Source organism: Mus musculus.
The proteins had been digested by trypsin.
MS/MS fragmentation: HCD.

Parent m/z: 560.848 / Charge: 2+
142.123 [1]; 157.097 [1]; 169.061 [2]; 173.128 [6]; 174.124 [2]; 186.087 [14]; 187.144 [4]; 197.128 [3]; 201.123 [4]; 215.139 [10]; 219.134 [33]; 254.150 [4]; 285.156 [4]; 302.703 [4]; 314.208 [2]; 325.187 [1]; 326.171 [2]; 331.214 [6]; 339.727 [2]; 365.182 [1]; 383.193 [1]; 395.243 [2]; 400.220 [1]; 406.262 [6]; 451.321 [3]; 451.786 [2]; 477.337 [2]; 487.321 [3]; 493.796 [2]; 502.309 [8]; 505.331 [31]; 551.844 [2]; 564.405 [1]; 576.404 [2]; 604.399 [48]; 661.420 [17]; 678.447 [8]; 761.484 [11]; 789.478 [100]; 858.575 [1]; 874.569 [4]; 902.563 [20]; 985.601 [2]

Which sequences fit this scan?
(tmtpro)-TVVGQITV
Confidence in the match: 99%

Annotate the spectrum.
219.134 y2; 406.262 b1; 505.331 b2; 604.399 b3; 661.420 b4; 789.478 b5; 902.563 b6; 201.123 y2-H2O; 314.208 y3-H2O; 487.321 b2-H2O; 985.601 b7-H2O; 477.337 a2; 576.404 a3; 761.484 a5; 874.569 a6; 551.844 parent-H2O++; 157.097 int VG; 186.087 int GQ; 187.144 int IT-CO; 197.128 int IT-H2O; 215.139 int IT; 285.156 int VGQ; 400.220 int GQIT

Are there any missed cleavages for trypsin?
Missed sites: 0.

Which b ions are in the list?
b1, b2, b3, b4, b5 and b6.

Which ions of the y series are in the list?
y2.

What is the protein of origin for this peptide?
Citrate synthase, mitochondrial (Cs, Q9CZU6), residues 58 to 65; number of other genes with the same peptide: 1.